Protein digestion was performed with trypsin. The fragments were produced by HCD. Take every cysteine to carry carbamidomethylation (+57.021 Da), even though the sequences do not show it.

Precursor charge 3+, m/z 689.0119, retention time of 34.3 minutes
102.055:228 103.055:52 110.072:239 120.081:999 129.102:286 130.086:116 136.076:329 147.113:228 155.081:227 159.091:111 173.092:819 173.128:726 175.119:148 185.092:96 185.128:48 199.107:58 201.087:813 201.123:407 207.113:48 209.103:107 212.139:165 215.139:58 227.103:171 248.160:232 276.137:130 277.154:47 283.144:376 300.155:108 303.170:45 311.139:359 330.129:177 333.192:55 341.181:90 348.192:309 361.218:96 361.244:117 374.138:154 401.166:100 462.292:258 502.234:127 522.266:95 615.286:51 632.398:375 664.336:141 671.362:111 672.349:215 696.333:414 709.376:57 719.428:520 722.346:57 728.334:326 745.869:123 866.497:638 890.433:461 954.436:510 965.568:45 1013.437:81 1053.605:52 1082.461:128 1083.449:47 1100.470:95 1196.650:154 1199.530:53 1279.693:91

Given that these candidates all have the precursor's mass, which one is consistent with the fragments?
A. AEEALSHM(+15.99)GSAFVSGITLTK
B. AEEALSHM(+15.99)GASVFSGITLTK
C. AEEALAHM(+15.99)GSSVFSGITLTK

Pick C, AEEALAHM(+15.99)GSSVFSGITLTK.

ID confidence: 0.99
Annotation: immonium F = 120.081, a_2 = 173.092, b_2 = 201.087, y_8 = 866.497, y_7 = 719.428, y_6 = 632.398, y_1-H2O = 129.102, y_4 = 462.292, immonium H = 110.072, y_2 = 248.160, immonium E = 102.055, y_1 = 147.113, y_13(2+) = 672.349, b_3 = 330.129, y_12 = 1196.650, b_11-H2O = 1082.461, y_3 = 361.244, y_1-NH3 = 130.086, int. AH = 209.103, b_4 = 401.166, b_11 = 1100.470, y_13-CH4SO = 1279.693, b_10 = 1013.437, int. IT = 215.139, b_7 = 722.346, b_12 = 1199.530, int. AL = 185.128, y_9 = 965.568